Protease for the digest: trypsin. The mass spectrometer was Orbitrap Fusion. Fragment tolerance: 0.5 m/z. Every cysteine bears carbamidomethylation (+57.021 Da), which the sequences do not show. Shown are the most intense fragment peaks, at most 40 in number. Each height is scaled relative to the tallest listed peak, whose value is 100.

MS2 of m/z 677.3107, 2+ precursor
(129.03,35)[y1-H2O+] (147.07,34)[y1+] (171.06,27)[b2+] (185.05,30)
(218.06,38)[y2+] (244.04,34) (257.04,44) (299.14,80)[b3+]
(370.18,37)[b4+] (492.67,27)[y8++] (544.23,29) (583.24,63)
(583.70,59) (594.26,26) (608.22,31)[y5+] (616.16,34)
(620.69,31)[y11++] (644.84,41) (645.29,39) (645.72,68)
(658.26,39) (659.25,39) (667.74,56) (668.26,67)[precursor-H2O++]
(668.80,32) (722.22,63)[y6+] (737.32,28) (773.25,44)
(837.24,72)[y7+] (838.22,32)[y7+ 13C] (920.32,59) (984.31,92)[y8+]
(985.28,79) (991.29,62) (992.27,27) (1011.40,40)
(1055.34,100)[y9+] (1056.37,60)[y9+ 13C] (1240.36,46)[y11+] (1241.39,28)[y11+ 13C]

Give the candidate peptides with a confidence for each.
IGQAFDNM[+15.9949]ENAK
How sure: 0.99
Other contenders: none

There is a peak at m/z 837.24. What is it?
Ion y7+ is the peak at m/z 837.24: the last 7 residues (DNMENAK), charge 1+.